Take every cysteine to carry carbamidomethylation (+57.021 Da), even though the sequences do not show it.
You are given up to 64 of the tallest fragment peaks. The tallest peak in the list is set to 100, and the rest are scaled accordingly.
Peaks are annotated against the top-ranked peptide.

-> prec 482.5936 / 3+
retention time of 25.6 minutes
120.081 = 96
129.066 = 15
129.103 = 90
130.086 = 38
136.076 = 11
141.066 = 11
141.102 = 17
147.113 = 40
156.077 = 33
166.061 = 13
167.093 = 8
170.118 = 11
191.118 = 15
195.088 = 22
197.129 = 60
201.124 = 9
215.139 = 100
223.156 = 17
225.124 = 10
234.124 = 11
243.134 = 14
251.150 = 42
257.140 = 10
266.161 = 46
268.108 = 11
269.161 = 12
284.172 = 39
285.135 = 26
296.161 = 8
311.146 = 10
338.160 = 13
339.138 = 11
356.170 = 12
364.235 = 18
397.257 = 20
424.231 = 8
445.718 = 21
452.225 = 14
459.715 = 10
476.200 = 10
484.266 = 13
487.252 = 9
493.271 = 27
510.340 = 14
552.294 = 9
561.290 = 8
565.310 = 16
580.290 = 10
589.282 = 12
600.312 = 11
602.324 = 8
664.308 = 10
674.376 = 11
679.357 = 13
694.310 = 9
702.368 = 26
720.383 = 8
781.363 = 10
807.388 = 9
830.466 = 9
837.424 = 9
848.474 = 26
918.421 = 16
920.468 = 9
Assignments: 147.113 (y1 +K), 284.172 (y2 +H), 397.257 (y3 +L), 510.340 (y4 +I), 848.474 (y8), 493.271 (y9^2+ +H), 602.324 (y11^2+ +AF), 243.134 (b2 +EL), 129.103 (y1-18), 130.086 (y1-17), 266.161 (y2-18), 830.466 (y8-18), 484.266 (y9-18^2+), 225.124 (b2-18), 296.161 (b3-18), 580.290 (b5-18), 781.363 (b8-18), 918.421 (b9-18), 459.715 (b9-18^2+), 215.139 (a2), 356.170 (internal AFH), 364.235 (internal HIL), 120.081 (Imm-F)
Call: ELAFHGSGHILHK (prob. 99%)
Mods: none | Precursor mass error: +1.0 ppm | Matched intensity: 53% | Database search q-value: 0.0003 | Neutral mass: 1444.759 Da | Order taken from the database: E1-L2, A3-F4, G6-H9

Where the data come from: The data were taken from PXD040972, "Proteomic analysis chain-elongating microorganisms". The digest was prepared with trypsin. Precursors were fragmented using HCD; instrument: Q Exactive.